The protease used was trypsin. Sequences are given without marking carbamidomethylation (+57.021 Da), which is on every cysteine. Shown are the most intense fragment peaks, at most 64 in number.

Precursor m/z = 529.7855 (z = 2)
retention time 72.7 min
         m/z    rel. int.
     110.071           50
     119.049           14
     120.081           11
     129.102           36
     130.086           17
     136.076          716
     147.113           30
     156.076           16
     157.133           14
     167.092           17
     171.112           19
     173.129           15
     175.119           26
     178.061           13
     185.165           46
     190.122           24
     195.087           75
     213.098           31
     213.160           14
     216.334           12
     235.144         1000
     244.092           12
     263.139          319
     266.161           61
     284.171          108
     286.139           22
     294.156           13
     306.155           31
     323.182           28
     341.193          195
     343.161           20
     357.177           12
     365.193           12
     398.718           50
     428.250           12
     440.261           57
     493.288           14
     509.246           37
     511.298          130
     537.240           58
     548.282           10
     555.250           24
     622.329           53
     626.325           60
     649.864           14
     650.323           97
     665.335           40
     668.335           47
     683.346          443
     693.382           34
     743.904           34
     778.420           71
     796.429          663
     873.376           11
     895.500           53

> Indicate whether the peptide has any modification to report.
No, none to report.

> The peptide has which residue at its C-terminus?
Lysine, i.e. K.

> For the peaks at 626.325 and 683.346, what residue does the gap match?
The match is glycine (G): gap 57.021, residue mass 57.021.

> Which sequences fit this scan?
YVIGDAVGHK
How sure: 99%

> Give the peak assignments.
imm(H) = 110.071; y1-H2O = 129.102; y1-NH3 = 130.086; imm(Y) = 136.076; y1 = 147.113; internal GH-CO = 167.092; internal IG = 171.112; internal VI-CO = 185.165; internal GH = 195.087; internal VI = 213.160; a2 = 235.144; internal GDA = 244.092; b2 = 263.139; y2-H2O = 266.161; y2 = 284.171; internal IGD = 286.139; internal VGH = 294.156; y3-H2O = 323.182; y3 = 341.193; internal GDAV = 343.161; internal IGDA = 357.177; internal AVGH = 365.193; y8^2 = 398.718; y4 = 440.261; y5 = 511.298; y6 = 626.325; y7-H2O = 665.335; y7 = 683.346; y8-H2O = 778.420; y8 = 796.429; y9 = 895.500

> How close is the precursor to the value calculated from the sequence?
The theoretical value, m/z 529.7851, yields a relative error of +0.8 ppm.

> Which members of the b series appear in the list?
b2.

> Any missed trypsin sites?
Count: 0.

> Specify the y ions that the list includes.
y1, y2, y3, y4, y5, y6, y7, y8 and y9.